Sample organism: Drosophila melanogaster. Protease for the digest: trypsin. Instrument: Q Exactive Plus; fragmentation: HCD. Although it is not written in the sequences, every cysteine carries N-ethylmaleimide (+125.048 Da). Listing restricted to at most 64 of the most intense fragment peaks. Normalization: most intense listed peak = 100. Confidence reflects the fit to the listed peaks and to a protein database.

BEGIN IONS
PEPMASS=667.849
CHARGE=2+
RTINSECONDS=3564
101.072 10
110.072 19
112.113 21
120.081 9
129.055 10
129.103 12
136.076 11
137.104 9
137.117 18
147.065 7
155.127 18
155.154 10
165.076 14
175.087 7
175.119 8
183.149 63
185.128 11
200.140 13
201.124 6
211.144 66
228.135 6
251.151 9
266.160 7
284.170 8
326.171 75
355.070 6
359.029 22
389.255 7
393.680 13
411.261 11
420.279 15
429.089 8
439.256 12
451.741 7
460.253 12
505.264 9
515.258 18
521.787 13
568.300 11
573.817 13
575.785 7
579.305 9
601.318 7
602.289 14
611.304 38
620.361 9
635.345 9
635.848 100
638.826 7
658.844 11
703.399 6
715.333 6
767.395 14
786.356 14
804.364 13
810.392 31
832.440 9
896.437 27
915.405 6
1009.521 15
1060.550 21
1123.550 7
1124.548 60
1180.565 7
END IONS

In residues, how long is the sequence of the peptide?
Peptide length = 10 residues.

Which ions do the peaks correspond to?
284.170 (y2), 611.304 (y4), 767.395 (y5), 896.437 (y6), 1124.548 (y8), 211.144 (b2), 439.256 (b4), 568.300 (b5), 129.103 (y1-H2O), 266.160 (y2-H2O), 602.289 (y9-H2O++), 183.149 (a2), 411.261 (a4), 658.844 (precursor-H2O++), 326.171 (internal-PVE), 110.072 (Imm-H)

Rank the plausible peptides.
LPVEERCVHK
Posterior probability: 95%